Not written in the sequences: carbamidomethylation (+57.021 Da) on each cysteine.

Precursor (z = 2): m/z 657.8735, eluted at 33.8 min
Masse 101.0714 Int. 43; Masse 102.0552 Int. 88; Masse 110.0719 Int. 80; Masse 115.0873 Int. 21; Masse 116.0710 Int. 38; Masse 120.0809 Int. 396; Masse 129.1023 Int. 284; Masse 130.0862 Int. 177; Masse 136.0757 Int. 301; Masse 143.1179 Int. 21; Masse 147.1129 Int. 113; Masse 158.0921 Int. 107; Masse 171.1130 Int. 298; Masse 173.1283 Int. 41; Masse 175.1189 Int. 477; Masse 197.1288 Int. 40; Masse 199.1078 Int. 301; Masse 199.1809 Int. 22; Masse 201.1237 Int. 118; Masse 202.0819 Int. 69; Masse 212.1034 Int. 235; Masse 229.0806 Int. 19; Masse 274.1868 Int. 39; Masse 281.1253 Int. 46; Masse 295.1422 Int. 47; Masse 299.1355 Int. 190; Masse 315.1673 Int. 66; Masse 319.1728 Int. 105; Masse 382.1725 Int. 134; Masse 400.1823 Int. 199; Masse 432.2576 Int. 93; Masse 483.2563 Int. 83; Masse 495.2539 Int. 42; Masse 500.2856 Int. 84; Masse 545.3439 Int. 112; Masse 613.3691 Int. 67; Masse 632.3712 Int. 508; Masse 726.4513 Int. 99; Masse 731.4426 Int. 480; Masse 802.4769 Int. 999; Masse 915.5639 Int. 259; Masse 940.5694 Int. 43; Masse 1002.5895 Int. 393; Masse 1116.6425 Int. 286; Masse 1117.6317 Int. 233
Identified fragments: 175.1189: y1 +R | 319.1728: y3 +SG | 432.2576: y4 +I | 545.3439: y5 +I | 632.3712: y6 +S | 731.4426: y7 +V | 802.4769: y8 +A | 915.5639: y9 +L | 1002.5895: y10 +S | 1116.6425: y11 +N | 199.1078: b2 +TP | 400.1823: b4 +NS | 158.0921: y1-NH3 | 295.1422: b3-H2O | 382.1725: b4-H2O | 495.2539: b5-H2O | 171.1130: a2 | 173.1283: internal SL-CO | 201.1237: internal SL | 202.0819: internal NS | 212.1034: internal PN | 281.1253: internal PNS-H2O | 299.1355: internal PNS | 315.1673: internal NSL | 483.2563: internal PNSLA
Shortlist: {"TPNSLAVSIISGR": "99%"}
Chemical formula: C56H99N17O19
Intensity explained: 72%
Bond coverage: 10 of 12
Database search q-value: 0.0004
Source protein: Flagellar glycoprotein-like protein (LMXM_10_0630, E9AN73)
Location: 192-204
Species: Leishmania mexicana
Order taken from the database: T1-P2, S11-G12

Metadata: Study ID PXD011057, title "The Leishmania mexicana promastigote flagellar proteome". Derived from Leishmania mexicana MHOM/GT/2001/U1103. Sample details: run type: fraction series; time: promastigote stage; material: deflagellated cell bodies; extract: detergent-soluble (1% octylglucoside supernatant); fraction: gel slice 3. Proteins were subjected to digestion with trypsin. The measurements were made on Q Exactive.